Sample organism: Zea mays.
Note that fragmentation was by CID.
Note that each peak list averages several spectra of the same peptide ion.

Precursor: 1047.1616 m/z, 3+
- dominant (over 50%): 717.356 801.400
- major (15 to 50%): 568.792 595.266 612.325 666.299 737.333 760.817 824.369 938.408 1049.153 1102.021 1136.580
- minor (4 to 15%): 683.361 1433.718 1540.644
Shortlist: {"PAEPEAAASNPTEDSAPAPAEPADVAAPAAEPK": "90%"}
Modified residues: none
Monoisotopic mass: 3138.4629 Da
Explained intensity: 77%
Residues the ladder does not order: P1-A6, P11-A16, P17-A18, P19-E21, P22-A26, P28-K33
Peak annotations: 612.33 (y6), 683.36 (y7), 1136.58 (y12), 568.79 (y12^2), 1433.72 (y15), 717.36 (y15^2), 801.40 (y17^2), 595.27 (b6), 666.30 (b7), 737.33 (b8), 824.37 (b9), 938.41 (b10)